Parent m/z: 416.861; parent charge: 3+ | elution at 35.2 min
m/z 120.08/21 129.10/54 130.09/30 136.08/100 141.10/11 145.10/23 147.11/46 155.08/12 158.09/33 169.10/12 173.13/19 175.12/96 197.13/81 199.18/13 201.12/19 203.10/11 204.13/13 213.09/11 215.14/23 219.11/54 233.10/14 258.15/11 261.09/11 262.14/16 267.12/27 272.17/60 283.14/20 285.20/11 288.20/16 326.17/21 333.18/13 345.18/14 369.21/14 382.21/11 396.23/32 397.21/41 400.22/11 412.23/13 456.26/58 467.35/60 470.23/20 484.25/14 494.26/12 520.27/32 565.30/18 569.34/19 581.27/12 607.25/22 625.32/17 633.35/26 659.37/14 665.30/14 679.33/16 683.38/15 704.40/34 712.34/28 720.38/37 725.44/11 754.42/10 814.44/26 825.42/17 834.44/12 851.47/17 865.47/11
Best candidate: YMELNQHADK
Confidence: 0.99
Formula: C53H81N15O18S | Theoretical neutral mass: 1247.5605 Da | Share of listed intensity explained: 22% | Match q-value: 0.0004 | Residues the ladder does not order: Y1-E3, N5-Q6
Annotated peaks: 129.10 is y1-H2O, 130.09 is y1-NH3, 136.08 is imm(Y), 147.11 is y1, 262.14 is y2, 267.12 is a2, 333.18 is y3, 470.23 is y4, 581.27 is y5-NH3, 712.34 is y6, 825.42 is y7

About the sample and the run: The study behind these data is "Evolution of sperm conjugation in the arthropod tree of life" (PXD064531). Enzyme: trypsin. Instrument of acquisition: Orbitrap Fusion Lumos.